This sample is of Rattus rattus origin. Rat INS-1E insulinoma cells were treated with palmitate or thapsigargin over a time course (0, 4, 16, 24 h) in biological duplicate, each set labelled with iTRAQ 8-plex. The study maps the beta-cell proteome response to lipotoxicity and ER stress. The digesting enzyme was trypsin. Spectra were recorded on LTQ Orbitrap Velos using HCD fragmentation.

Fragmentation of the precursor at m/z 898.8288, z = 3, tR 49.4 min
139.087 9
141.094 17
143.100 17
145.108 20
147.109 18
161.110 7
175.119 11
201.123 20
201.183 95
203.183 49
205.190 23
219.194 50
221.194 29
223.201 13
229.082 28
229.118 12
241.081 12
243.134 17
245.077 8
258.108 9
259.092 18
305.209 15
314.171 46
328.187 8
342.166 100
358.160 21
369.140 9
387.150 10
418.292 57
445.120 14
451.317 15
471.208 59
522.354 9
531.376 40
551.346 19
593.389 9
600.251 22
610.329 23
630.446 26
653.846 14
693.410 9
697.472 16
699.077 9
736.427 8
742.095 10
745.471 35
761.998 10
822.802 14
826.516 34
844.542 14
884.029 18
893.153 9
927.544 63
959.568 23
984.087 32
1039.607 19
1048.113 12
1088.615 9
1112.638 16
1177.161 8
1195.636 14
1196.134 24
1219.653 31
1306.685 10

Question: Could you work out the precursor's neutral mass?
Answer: The neutral mass is 2693.465 Da, from (m/z − 1.00728) × 3.

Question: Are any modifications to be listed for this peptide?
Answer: Yes, the peptide bears acetylation on the N-terminus, an iTRAQ 8-plex tag on K12 and an iTRAQ 8-plex tag on K18.

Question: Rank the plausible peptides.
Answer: {"(ac)-ADLEEQLSDEEK(itraq8)VRIAAK(itraq8)": "99%"}

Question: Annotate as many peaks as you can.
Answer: 342.166 [b3], 927.544 [y11++], 471.208 [b4], 314.171 [a3], 826.516 [y9++], 984.087 [y12++], 229.082 [b2], 600.251 [b5], 358.160 [DLE internal], 1039.607 [y13-NH3++], 884.029 [y10++], 697.472 [y7++], 1112.638 [y14++], 305.209 [intact tag], 451.317 [y1], 822.802 [y16+++], 1048.113 [y13++], 387.150 [EEQ internal], 761.998 [y8++], 369.140 [EEQ-H2O internal], 893.153 [precursor-NH3+++], 593.389 [y3], 522.354 [y2], 1177.161 [y15++]